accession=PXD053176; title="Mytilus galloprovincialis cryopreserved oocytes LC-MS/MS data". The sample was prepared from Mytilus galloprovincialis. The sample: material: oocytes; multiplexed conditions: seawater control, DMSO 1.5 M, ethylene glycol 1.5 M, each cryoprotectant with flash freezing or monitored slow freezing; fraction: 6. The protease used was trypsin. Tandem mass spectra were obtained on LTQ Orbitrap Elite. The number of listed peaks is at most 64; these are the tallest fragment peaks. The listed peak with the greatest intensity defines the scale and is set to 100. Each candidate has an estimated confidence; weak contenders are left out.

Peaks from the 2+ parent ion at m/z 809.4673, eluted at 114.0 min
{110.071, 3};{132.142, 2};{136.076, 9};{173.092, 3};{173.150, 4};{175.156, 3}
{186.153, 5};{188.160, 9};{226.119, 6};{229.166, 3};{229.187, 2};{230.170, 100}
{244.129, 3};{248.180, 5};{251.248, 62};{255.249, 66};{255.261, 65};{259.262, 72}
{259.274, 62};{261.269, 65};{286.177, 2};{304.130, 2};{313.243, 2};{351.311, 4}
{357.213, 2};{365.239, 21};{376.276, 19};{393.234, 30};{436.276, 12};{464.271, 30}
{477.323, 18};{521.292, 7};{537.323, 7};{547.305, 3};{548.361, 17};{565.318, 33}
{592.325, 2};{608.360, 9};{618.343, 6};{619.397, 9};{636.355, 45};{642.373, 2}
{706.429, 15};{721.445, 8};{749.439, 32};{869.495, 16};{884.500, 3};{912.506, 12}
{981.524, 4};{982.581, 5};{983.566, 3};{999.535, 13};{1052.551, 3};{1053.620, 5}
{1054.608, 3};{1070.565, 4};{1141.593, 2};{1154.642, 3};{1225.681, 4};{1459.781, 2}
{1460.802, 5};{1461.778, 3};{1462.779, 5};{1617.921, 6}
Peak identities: 230.170 (cleaved tag); 636.355 (b4+); 565.318 (b3+); 749.439 (b5+); 464.271 (b2+); 393.234 (b1+); 365.239 (a1+); 376.276 (y1+); 477.323 (y2+); 548.361 (y3+); 869.495 (y6+); 706.429 (y5+); 999.535 (b7+); 436.276 (a2+); 912.506 (b6+); 619.397 (y4+); 136.076 (imm. Y); 608.360 (a4+); 721.445 (a5+); 537.323 (a3+); 226.119 (internal-ATA-H2O); 1617.921 (precursor+); 618.343 (b4-H2O+); 1053.620 (y8+); 982.581 (y7+); 1070.565 (b8+); 981.524 (b7-H2O+); 547.305 (b3-H2O+); 244.129 (internal-ATA); 286.177 (internal-TAL); 357.213 (internal-ATAL)
Top hit: [+229.1629]-YATALYSAATK[+229.1629], very strong
Elemental formula: C69[13C]8H122N14[15N]2O21; Precursor mass error: +1.3 ppm; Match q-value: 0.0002; Protein: Oligomycin sensitivity conferral protein (MGAL_10B052237, A0A8B6F8A8); Order not shown by the fragments: none